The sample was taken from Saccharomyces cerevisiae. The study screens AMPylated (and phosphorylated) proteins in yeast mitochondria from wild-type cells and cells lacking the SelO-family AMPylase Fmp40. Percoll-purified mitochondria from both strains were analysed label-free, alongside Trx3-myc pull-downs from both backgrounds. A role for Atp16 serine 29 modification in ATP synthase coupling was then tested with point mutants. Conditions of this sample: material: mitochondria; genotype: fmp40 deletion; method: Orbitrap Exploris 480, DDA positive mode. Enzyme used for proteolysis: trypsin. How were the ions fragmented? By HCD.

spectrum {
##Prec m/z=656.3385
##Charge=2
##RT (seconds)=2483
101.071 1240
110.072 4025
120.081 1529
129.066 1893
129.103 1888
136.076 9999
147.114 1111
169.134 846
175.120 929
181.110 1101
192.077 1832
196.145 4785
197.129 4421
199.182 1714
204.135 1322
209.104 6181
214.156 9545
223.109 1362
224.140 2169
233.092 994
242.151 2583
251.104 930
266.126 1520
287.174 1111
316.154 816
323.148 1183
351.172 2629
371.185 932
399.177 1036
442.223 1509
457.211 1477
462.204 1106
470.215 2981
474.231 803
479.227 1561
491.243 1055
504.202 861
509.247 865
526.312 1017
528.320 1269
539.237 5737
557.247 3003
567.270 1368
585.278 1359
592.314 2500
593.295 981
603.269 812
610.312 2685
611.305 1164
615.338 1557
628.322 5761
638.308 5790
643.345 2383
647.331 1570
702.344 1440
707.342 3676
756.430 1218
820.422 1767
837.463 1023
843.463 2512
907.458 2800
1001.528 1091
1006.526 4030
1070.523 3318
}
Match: QIYSLDLQM[+15.9949]GK
Conf.: 99%
Modifications: oxidation on M9
Bonds covered: 9 of 10
Protein match: Small ribosomal subunit protein mS29 (RSM23, Q01163)
Position in protein: 312-322
Taxon: Saccharomyces cerevisiae
Neutral mass: 1310.662 Da
Assigned peaks: 101.071: a(1)+, 129.103: y(1)-H2O+, 136.076: imm Y, 147.114: y(1)+, 204.135: y(2)+, 214.156: a(2)+, 224.140: b(2)-H2O+, 242.151: b(2)+, 287.174: y(3)-CH4SO+, 316.154: int(SLD), 351.172: y(3)+, 462.204: y(4)-NH3+, 474.231: b(4)-H2O+, 479.227: y(4)+, 592.314: y(5)+, 643.345: y(6)-CH4SO+, 647.331: parent-H2O++, 702.344: b(6)-H2O+, 707.342: y(6)+, 756.430: y(7)-CH4SO+, 820.422: y(7)+, 843.463: y(8)-CH4SO+, 907.458: y(8)+, 1006.526: y(9)-CH4SO+, 1070.523: y(9)+